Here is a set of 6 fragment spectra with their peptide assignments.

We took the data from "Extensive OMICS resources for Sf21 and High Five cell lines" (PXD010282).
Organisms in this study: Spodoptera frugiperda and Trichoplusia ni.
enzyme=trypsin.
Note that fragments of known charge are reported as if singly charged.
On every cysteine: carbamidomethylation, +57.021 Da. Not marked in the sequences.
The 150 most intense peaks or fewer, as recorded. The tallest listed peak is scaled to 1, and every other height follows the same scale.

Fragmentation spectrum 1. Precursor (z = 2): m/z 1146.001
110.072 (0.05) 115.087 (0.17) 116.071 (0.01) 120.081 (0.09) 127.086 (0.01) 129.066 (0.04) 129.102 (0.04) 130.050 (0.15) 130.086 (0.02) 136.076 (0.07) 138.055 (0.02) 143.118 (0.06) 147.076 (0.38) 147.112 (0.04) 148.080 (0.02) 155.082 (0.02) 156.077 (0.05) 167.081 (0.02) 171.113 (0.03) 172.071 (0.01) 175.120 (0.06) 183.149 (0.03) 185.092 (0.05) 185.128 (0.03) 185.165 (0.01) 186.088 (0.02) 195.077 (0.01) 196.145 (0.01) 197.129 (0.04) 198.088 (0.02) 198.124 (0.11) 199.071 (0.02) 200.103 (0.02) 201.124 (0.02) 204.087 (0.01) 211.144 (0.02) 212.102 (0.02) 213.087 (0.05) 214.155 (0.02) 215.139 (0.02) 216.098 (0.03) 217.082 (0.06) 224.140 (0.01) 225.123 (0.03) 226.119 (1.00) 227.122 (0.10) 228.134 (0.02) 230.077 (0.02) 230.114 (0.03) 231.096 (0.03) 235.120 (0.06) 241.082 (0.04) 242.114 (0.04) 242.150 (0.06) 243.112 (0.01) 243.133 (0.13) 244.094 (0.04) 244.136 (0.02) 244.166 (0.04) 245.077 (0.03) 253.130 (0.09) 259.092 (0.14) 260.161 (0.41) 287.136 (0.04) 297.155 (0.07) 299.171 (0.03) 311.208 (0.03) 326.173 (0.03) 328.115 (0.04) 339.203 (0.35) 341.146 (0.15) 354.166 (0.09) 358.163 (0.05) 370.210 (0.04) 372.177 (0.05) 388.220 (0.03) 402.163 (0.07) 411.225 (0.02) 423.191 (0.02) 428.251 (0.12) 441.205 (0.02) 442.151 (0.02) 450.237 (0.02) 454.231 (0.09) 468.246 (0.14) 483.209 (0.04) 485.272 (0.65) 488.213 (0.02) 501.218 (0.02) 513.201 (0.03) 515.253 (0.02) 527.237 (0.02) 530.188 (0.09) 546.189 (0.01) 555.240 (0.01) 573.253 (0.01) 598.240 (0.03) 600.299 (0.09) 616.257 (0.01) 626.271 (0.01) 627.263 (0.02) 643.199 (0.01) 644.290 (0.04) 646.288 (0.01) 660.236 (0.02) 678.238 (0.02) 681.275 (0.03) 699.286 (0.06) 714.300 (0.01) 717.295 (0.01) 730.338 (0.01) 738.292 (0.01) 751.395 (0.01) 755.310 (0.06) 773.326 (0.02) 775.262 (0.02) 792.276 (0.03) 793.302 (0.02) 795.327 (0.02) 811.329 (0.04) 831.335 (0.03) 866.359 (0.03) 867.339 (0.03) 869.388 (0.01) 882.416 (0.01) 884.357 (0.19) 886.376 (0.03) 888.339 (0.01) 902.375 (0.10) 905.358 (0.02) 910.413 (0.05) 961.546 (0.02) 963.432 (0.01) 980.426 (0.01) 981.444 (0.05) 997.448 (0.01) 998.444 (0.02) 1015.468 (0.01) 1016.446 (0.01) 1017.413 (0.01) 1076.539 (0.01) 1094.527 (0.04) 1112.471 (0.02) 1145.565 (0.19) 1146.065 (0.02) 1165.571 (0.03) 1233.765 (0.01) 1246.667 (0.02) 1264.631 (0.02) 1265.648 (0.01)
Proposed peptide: EELEDTNALNDGNEFDPQLQ
Confidence: very strong
PTMs: none
Elemental formula: C95H143N25O41
Calculated monoisotopic mass: 2289.9873 Da
Residues whose order the peaks leave open: D5-T6, L9-F15
Peak annotations: {"147.08": "y1", "260.16": "y2", "388.22": "y3", "485.27": "y4", "600.30": "y5", "259.09": "b2", "372.18": "b3", "501.22": "b4", "717.30": "b6", "831.34": "b7", "902.38": "b8", "129.07": "y1-H2O", "130.05": "y1-NH3", "242.15": "y2-H2O", "243.13": "y2-NH3", "370.21": "y3-H2O", "468.25": "y4-NH3", "730.34": "y6-NH3", "241.08": "b2-H2O", "354.17": "b3-H2O", "483.21": "b4-H2O", "598.24": "b5-H2O", "699.29": "b6-H2O", "884.36": "b8-H2O", "997.45": "b9-H2O", "1112.47": "b10-NH3", "231.10": "a2", "287.14": "internal TNA", "299.17": "internal NAL", "339.20": "internal PQL", "341.15": "internal DPQ", "358.16": "internal LED", "402.16": "internal DTNA", "454.23": "internal DPQL", "488.21": "internal FDPQ", "120.08": "imm(F)", "148.08": "y1 13C", "244.14": "y2-NH3 13C"}

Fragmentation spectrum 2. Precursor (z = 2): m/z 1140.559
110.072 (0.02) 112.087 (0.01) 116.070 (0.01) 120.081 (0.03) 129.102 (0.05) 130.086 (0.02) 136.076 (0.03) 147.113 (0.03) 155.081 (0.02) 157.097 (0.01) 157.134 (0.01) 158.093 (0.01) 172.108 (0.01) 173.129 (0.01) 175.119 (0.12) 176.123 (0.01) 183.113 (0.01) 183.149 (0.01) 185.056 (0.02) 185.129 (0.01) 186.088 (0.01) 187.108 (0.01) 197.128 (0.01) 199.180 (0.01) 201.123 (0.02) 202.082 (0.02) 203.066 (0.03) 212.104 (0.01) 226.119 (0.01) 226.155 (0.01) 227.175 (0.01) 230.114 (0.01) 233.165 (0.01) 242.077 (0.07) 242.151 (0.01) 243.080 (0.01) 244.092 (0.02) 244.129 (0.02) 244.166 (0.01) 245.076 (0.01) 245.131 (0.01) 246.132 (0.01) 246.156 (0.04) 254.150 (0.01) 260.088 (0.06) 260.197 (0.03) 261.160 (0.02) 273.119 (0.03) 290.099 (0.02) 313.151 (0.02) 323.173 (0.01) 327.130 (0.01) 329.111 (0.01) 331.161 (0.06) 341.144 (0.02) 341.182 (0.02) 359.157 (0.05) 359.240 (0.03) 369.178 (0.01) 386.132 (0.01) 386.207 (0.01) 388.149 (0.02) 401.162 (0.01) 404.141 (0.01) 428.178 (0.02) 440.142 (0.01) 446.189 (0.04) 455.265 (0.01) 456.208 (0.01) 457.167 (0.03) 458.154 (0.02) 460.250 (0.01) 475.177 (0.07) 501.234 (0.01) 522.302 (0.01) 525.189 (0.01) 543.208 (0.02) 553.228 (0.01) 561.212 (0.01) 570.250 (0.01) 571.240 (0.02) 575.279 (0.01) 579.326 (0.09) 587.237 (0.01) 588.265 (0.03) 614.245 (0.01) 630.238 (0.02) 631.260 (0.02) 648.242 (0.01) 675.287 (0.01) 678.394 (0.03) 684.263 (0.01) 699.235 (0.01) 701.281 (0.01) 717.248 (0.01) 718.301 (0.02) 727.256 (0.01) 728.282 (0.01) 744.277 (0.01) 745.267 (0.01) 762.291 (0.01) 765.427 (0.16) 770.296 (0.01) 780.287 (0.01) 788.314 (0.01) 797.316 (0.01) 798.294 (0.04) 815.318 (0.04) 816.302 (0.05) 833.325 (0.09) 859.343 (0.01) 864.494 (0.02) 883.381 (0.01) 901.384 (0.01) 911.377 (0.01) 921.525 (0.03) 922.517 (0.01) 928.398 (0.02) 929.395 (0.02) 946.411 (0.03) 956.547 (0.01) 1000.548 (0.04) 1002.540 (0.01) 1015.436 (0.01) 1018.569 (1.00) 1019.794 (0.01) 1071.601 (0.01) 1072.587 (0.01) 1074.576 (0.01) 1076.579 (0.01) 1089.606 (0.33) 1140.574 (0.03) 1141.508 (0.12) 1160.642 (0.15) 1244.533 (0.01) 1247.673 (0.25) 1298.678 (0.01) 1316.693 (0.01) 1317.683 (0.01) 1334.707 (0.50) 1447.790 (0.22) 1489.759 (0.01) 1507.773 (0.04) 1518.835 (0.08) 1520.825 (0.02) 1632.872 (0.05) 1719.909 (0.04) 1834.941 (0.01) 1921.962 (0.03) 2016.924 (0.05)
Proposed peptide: DSGVSDSNALSSAAPGVSVGYLAR
Confidence: very strong
PTMs: none
Elemental formula: C95H154N28O37
Calculated monoisotopic mass: 2279.1030 Da
Residues whose order the peaks leave open: D1-S2, P15-G16
Peak annotations: {"175.12": "y1", "246.16": "y2", "359.24": "y3", "522.30": "y4", "579.33": "y5", "678.39": "y6", "765.43": "y7", "864.49": "y8", "1018.57": "y10", "1089.61": "y11", "1160.64": "y12", "1247.67": "y13", "1334.71": "y14", "1447.79": "y15", "1518.84": "y16", "1632.87": "y17", "1719.91": "y18", "1834.94": "y19", "1921.96": "y20", "203.07": "b2", "260.09": "b3", "359.16": "b4", "446.19": "b5", "561.21": "b6", "648.24": "b7", "762.29": "b8", "833.33": "b9", "946.41": "b10", "158.09": "y1-NH3", "1071.60": "y11-H2O", "1072.59": "y11-NH3", "1316.69": "y14-H2O", "1317.68": "y14-NH3", "185.06": "b2-H2O", "242.08": "b3-H2O", "341.14": "b4-H2O", "428.18": "b5-H2O", "543.21": "b6-H2O", "630.24": "b7-H2O", "744.28": "b8-H2O", "745.27": "b8-NH3", "815.32": "b9-H2O", "816.30": "b9-NH3", "928.40": "b10-H2O", "1015.44": "b11-H2O", "1244.53": "b14-H2O", "331.16": "a4", "129.10": "internal GV-CO", "155.08": "internal PG", "157.10": "internal GV", "157.13": "internal AL-CO", "173.13": "internal LS-CO", "183.11": "internal LS-H2O", "185.13": "internal AL", "186.09": "internal NA", "187.11": "internal VS", "201.12": "internal LS", "202.08": "internal SN", "212.10": "internal SAA-H2O", "226.12": "internal APG", "230.11": "internal SAA", "244.13": "internal SGV", "254.15": "internal PGV", "273.12": "internal SNA", "290.10": "internal SDS", "341.18": "internal PGVS", "388.15": "internal DSNA", "404.14": "internal SDSN", "112.09": "imm(R-NH3)", "136.08": "imm(Y)", "176.12": "y1 13C", "243.08": "b3-H2O 13C", "929.40": "b10-H2O 13C"}

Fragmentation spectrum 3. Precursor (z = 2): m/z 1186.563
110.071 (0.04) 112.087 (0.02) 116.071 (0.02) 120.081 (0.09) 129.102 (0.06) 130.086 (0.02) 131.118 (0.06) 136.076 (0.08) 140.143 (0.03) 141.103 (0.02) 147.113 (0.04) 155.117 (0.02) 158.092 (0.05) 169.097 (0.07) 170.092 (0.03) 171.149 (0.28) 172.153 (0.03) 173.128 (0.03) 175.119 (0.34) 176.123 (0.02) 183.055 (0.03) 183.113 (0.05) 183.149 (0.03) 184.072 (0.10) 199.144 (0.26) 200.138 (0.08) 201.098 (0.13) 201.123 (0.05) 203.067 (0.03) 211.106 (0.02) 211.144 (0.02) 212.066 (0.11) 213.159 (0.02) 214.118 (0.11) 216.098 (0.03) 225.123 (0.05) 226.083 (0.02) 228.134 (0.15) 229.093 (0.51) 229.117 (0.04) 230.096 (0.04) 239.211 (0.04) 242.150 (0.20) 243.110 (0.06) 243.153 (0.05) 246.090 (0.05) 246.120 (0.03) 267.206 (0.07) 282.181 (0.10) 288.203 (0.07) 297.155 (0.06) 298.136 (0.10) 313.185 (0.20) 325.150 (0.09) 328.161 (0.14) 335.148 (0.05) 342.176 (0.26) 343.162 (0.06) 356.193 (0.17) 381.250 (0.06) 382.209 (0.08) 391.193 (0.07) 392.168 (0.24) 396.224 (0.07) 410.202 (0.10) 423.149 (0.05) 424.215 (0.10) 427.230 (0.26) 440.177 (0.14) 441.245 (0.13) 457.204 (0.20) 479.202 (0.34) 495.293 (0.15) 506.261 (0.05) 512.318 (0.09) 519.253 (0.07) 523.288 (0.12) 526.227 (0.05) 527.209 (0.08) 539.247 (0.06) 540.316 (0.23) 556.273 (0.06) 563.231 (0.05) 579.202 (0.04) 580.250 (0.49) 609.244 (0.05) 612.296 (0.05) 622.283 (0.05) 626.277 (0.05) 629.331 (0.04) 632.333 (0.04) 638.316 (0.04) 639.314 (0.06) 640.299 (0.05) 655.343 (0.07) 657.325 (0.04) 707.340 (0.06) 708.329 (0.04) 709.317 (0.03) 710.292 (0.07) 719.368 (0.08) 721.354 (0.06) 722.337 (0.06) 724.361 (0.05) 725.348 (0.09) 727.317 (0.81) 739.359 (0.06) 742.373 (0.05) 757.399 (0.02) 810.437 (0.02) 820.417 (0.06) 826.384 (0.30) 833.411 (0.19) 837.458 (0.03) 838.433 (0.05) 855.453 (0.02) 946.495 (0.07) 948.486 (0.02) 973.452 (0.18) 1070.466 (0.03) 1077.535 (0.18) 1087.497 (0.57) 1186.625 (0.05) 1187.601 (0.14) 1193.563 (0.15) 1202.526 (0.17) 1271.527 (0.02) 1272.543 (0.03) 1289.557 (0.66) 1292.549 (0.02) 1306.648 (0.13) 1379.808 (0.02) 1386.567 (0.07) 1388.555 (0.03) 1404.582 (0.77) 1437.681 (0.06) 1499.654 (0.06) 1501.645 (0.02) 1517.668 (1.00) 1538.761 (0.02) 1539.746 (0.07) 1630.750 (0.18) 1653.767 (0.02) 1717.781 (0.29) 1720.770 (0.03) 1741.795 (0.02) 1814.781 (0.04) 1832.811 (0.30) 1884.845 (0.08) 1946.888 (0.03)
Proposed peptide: VVNNLDSIIDSDNFVFTSGCR
Confidence: very strong
PTMs: only the fixed ones
Elemental formula: C101H158N28O36S
Calculated monoisotopic mass: 2371.1114 Da
Source protein: SFRICE_004711 (LOC126910943, A0A2H1VDN5)
Position in protein: 177-197
Residues whose order the peaks leave open: none
Peak annotations: {"175.12": "y1", "335.15": "y2", "392.17": "y3", "479.20": "y4", "580.25": "y5", "727.32": "y6", "826.38": "y7", "973.45": "y8", "1087.50": "y9", "1202.53": "y10", "1289.56": "y11", "1404.58": "y12", "1517.67": "y13", "1630.75": "y14", "1717.78": "y15", "1832.81": "y16", "199.14": "b2", "313.19": "b3", "427.23": "b4", "540.32": "b5", "655.34": "b6", "742.37": "b7", "855.45": "b8", "158.09": "y1-NH3", "710.29": "y6-NH3", "1070.47": "y9-NH3", "1386.57": "y12-H2O", "1499.65": "y13-H2O", "410.20": "b4-NH3", "523.29": "b5-NH3", "638.32": "b6-NH3", "724.36": "b7-H2O", "725.35": "b7-NH3", "838.43": "b8-NH3", "171.15": "a2", "512.32": "a5", "173.13": "internal SI-CO", "183.11": "internal SI-H2O", "200.14": "internal NL-CO", "201.10": "internal NN-CO", "201.12": "internal SI", "203.07": "internal DS", "214.12": "internal VN", "228.13": "internal NL", "229.09": "internal NN", "229.12": "internal LD", "328.16": "internal VNN", "342.18": "internal NNL", "343.16": "internal NLD", "441.25": "internal VNNL", "457.20": "internal NNLD", "112.09": "imm(R-NH3)", "120.08": "imm(F)", "172.15": "a2 13C", "176.12": "y1 13C", "230.10": "internal NN 13C"}

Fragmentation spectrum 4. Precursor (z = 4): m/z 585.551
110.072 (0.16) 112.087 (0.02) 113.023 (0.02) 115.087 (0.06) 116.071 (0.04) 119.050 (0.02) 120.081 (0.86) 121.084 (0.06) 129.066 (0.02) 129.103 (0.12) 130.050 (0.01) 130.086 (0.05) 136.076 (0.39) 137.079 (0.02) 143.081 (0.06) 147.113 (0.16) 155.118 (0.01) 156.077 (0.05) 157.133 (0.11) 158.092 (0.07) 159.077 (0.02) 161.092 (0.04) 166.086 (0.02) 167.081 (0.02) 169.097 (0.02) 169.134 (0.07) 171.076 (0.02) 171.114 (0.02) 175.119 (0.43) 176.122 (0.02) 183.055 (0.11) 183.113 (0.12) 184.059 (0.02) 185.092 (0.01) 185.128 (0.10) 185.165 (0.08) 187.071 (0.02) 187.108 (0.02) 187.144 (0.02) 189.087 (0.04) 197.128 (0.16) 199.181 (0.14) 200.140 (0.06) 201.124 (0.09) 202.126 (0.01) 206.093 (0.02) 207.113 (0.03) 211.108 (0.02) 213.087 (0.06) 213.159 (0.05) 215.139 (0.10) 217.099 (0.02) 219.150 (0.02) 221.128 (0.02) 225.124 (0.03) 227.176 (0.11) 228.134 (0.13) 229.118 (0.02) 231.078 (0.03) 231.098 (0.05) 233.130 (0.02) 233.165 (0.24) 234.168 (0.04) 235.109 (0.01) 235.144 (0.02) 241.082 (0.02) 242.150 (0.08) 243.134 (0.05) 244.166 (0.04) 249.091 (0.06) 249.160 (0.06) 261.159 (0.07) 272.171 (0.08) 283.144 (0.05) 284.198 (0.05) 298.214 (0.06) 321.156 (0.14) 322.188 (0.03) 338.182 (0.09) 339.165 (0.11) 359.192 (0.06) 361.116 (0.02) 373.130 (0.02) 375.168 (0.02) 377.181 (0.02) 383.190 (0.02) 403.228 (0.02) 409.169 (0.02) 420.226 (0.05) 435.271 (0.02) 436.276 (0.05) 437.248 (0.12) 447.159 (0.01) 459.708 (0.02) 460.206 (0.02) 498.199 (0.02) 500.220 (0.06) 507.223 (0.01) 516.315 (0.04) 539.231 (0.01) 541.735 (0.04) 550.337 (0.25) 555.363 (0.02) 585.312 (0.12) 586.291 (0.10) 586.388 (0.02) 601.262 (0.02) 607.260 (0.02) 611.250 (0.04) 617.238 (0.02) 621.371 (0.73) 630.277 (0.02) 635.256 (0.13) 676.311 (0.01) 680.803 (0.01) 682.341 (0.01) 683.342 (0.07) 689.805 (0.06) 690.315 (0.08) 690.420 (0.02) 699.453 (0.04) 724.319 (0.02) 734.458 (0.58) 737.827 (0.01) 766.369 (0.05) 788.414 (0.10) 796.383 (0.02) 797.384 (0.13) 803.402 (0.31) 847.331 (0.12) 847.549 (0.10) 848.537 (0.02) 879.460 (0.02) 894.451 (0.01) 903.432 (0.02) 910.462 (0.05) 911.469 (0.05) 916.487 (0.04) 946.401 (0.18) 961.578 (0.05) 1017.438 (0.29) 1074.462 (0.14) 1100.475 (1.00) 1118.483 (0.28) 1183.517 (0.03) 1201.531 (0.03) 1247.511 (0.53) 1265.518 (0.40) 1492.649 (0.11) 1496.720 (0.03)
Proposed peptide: TSGHDHPDVATM[Oxidation]LNILALVYR
Confidence: very strong
PTMs: oxidation on M12
Elemental formula: C102H163N29O32S
Calculated monoisotopic mass: 2338.1740 Da
Residues whose order the peaks leave open: T1-S2, G3-D5, P7-D8
Peak annotations: {"175.12": "y1", "338.18": "y2", "437.25": "y3", "550.34": "y4", "621.37": "y5", "734.46": "y6", "847.55": "y7", "961.58": "y8", "189.09": "b2", "498.20": "b5", "635.26": "b6", "847.33": "b8", "946.40": "b9", "1017.44": "b10", "1118.48": "b11", "1265.52": "b12", "689.81": "b13(2+)", "460.21": "b13(3+)", "1492.65": "b14", "158.09": "y1-NH3", "321.16": "y2-NH3", "420.23": "y3-NH3", "171.08": "b2-H2O", "617.24": "b6-H2O", "500.22": "b10-H2O(2+)", "1100.48": "b11-H2O", "1201.53": "b12-CH4SO", "1247.51": "b12-H2O", "680.80": "b13-H2O(2+)", "737.83": "b14-H2O(2+)", "161.09": "a2", "607.26": "a6", "157.13": "internal LA-CO", "171.11": "internal VA", "185.09": "internal PD-CO", "185.13": "internal LA", "185.17": "internal LV-CO", "199.18": "internal IL-CO", "200.14": "internal LN-CO", "213.09": "internal PD", "213.16": "internal LV", "227.18": "internal IL", "228.13": "internal LN", "231.08": "internal TM[Oxidation]-H2O", "249.09": "internal TM[Oxidation]", "284.20": "internal ALV", "298.21": "internal ILA", "375.17": "internal M[Oxidation]LN", "383.19": "internal PDVA", "110.07": "imm(H)", "112.09": "imm(R-NH3)", "136.08": "imm(Y)", "137.08": "imm(Y) 13C", "176.12": "y1 13C"}

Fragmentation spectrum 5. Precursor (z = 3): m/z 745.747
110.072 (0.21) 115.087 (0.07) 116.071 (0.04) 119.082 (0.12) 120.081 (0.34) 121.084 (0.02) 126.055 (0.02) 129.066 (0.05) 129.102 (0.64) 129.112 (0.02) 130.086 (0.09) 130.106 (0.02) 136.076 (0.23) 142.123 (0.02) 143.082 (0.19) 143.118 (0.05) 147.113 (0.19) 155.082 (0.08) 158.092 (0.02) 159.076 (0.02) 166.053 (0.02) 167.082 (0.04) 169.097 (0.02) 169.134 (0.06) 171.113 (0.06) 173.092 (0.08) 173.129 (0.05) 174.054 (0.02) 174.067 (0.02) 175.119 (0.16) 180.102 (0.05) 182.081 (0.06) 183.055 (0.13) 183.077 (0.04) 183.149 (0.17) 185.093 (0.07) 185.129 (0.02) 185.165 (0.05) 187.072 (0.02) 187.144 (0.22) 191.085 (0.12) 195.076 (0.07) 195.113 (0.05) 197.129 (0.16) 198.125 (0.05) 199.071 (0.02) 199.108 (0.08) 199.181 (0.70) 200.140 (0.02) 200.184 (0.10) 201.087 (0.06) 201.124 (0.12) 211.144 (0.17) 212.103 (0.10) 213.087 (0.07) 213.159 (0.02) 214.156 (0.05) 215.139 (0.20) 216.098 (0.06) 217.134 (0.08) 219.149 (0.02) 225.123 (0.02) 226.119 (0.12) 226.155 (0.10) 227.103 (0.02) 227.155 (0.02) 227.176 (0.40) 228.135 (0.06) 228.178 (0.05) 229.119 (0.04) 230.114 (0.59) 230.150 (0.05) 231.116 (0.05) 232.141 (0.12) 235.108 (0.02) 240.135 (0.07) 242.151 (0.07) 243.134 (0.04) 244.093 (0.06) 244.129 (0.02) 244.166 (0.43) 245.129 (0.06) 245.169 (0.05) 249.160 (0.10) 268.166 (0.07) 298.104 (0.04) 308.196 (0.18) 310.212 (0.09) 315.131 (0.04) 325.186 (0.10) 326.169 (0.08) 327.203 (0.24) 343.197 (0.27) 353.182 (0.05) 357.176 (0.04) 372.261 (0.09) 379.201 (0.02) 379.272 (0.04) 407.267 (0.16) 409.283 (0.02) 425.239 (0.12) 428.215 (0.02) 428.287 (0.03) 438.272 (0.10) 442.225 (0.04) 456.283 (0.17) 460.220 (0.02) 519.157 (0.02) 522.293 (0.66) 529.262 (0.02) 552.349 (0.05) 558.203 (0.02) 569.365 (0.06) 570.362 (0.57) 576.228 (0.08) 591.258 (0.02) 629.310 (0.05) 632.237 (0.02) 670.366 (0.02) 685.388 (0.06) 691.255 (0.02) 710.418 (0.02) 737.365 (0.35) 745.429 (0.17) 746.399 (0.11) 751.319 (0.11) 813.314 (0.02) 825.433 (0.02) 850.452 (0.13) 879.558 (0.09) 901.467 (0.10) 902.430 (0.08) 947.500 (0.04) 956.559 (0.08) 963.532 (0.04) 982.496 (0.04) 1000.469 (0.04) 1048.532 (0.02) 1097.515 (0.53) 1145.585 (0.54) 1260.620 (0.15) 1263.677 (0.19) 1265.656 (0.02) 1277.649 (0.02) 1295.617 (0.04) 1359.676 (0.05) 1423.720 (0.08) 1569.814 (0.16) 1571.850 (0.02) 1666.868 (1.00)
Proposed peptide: IITQLPPLVDPFSEDPTKPK
Confidence: very strong
PTMs: none
Elemental formula: C104H167N23O31
Calculated monoisotopic mass: 2234.2198 Da
Residues whose order the peaks leave open: T3-Q4, P7-L8, S13-E14, P16-T17
Peak annotations: {"147.11": "y1", "244.17": "y2", "372.26": "y3", "570.36": "y5", "685.39": "y6", "343.20": "y6(2+)", "901.47": "y8", "1048.53": "y9", "1145.59": "y10", "1260.62": "y11", "1359.68": "y12", "1569.81": "y14", "1666.87": "y15", "227.18": "b2", "456.28": "b4", "569.37": "b5", "129.10": "y1-H2O", "130.09": "y1-NH3", "226.16": "y2-H2O", "442.23": "y8-H2O(2+)", "825.43": "y15-NH3(2+)", "310.21": "b3-H2O", "438.27": "b4-H2O", "199.18": "a2", "428.29": "a4", "308.20": "internal LPP", "327.20": "internal PTK", "407.27": "internal PPLV", "425.24": "internal PLVD", "522.29": "internal PPLVD", "576.23": "internal PFSED", "120.08": "imm(F)", "121.08": "imm(F) 13C", "130.11": "y1-H2O 13C", "200.18": "a2 13C", "228.18": "b2 13C", "245.17": "y2 13C"}

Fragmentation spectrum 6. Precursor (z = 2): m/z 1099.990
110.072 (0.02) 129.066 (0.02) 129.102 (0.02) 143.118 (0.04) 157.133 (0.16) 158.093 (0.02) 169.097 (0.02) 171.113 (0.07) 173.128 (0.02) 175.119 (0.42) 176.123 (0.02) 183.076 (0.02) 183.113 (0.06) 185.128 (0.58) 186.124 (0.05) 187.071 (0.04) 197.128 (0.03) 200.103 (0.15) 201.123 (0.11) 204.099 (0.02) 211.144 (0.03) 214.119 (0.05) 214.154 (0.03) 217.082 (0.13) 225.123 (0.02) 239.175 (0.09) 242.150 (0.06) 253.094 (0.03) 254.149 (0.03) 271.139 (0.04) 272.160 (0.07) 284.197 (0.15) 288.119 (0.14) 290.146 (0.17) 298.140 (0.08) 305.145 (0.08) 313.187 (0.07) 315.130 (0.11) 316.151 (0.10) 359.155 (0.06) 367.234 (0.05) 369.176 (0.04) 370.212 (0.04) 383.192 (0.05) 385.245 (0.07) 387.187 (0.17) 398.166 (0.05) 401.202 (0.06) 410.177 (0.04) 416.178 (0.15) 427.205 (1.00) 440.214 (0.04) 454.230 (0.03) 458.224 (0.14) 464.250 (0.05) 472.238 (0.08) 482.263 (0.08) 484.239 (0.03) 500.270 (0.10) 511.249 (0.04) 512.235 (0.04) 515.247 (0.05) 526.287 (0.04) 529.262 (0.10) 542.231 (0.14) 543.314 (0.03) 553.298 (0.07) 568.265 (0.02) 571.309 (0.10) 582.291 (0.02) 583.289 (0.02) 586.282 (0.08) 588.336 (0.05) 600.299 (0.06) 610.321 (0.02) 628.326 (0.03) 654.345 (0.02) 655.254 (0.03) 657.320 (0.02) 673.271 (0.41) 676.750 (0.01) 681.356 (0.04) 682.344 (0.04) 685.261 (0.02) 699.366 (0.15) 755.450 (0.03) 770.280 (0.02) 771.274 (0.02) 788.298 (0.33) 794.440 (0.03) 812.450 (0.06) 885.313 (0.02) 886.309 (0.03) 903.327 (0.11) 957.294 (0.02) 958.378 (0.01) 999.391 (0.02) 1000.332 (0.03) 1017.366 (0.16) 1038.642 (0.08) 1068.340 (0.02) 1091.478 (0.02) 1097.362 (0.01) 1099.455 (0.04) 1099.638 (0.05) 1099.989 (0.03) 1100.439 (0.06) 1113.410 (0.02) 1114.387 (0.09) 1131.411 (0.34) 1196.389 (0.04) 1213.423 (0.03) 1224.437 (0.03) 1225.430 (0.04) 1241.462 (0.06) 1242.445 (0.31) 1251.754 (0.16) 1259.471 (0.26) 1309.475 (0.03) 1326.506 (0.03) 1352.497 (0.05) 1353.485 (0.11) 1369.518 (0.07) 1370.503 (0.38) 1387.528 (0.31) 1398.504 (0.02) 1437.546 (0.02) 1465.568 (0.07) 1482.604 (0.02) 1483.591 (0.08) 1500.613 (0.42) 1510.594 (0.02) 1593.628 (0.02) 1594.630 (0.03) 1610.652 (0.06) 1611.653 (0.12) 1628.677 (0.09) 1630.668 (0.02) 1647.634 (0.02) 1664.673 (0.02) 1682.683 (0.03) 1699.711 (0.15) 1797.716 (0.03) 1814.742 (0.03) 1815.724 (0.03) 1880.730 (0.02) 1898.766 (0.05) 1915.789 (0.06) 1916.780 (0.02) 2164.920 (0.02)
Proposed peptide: IAVTDAQLQQNNDDMDHDR
Confidence: very strong
PTMs: none
Elemental formula: C87H139N29O36S
Calculated monoisotopic mass: 2197.9658 Da
Source protein: E1 ubiquitin-activating enzyme (LOC118269427, A0A2H1X2R9)
Position in protein: 795-813
Residues whose order the peaks leave open: I1-A2
Peak annotations: {"175.12": "y1", "290.15": "y2", "427.21": "y3", "542.23": "y4", "673.27": "y5", "788.30": "y6", "903.33": "y7", "1017.37": "y8", "1131.41": "y9", "1259.47": "y10", "1387.53": "y11", "1500.61": "y12", "1628.68": "y13", "1699.71": "y14", "1814.74": "y15", "1915.79": "y16", "185.13": "b2", "284.20": "b3", "385.25": "b4", "500.27": "b5", "571.31": "b6", "699.37": "b7", "812.45": "b8", "158.09": "y1-NH3", "410.18": "y3-NH3", "771.27": "y6-NH3", "885.31": "y7-H2O", "1113.41": "y9-H2O", "1114.39": "y9-NH3", "1241.46": "y10-H2O", "1242.45": "y10-NH3", "1369.52": "y11-H2O", "1370.50": "y11-NH3", "685.26": "y11-H2O(2+)", "1482.60": "y12-H2O", "1483.59": "y12-NH3", "1610.65": "y13-H2O", "1611.65": "y13-NH3", "1682.68": "y14-NH3", "1797.72": "y15-NH3", "1898.77": "y16-NH3", "367.23": "b4-H2O", "482.26": "b5-H2O", "553.30": "b6-H2O", "681.36": "b7-H2O", "682.34": "b7-NH3", "794.44": "b8-H2O", "157.13": "a2", "543.31": "a6", "1091.48": "p-NH3(2+)", "1099.99": "p(2+)", "143.12": "internal AV-CO", "171.11": "internal AV", "173.13": "internal VT-CO", "183.11": "internal VT-H2O", "187.07": "internal DA", "200.10": "internal AQ", "201.12": "internal VT", "214.15": "internal QL-CO", "217.08": "internal TD", "242.15": "internal QL", "253.09": "internal DH", "254.15": "internal AVT-H2O", "272.16": "internal AVT", "288.12": "internal TDA", "298.14": "internal VTD-H2O", "313.19": "internal AQL", "315.13": "internal DAQ", "316.15": "internal VTD", "387.19": "internal AVTD", "416.18": "internal TDAQ", "110.07": "imm(H)", "176.12": "y1 13C", "1916.78": "y16 13C"}